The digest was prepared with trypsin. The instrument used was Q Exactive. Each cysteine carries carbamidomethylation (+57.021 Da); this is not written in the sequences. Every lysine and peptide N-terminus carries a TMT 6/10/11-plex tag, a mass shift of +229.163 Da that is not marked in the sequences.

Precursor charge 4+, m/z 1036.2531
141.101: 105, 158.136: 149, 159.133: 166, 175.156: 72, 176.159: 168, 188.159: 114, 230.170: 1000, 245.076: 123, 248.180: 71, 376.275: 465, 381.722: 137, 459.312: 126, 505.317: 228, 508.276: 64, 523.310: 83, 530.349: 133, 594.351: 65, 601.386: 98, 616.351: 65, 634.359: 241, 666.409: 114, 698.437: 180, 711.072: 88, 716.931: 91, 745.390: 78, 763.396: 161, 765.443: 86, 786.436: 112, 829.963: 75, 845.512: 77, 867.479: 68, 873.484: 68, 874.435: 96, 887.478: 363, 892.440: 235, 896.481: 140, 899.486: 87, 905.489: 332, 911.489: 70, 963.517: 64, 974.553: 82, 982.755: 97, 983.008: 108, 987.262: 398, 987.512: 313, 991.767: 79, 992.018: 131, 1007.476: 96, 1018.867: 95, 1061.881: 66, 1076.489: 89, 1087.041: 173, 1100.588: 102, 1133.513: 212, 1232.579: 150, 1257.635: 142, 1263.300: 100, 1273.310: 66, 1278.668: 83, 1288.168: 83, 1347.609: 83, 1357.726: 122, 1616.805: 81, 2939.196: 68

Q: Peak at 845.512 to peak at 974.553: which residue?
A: gap=129.041; residue=glutamate (E); residue mass=129.043

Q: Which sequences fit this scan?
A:
* EKEEKES(+79.97)EDKPEIEDVGS(+79.97)DEEEEK (prob. 0.98)

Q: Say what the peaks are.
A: 230.170 -> tag ion | 376.275 -> y(1) | 887.478 -> b(9)-H3PO4 2+ | 634.359 -> y(3) | 892.440 -> y(5) | 505.317 -> y(2) | 1133.513 -> y(8)-H3PO4 | 1087.041 -> y(15)-H3PO4 2+ | 763.396 -> y(4) | 1232.579 -> y(9)-H3PO4 | 1357.726 -> b(15)-H3PO4 2+ | 666.409 -> b(5) 2+ | 874.435 -> y(5)-H2O | 1007.476 -> y(6) | 1076.489 -> y(7)-H3PO4 | 765.443 -> b(7)-H3PO4 2+ | 1347.609 -> y(10)-H3PO4 | 974.553 -> b(4) | 745.390 -> y(4)-H2O | 845.512 -> b(3) | 829.963 -> b(8)-H3PO4 2+ | 616.351 -> y(3)-H2O

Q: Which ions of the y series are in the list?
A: y1, y2, y3, y4, y5 and y6.

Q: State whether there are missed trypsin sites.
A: It contains 2, located after K2 and K5.

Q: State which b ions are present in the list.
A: b3, b4 and b5.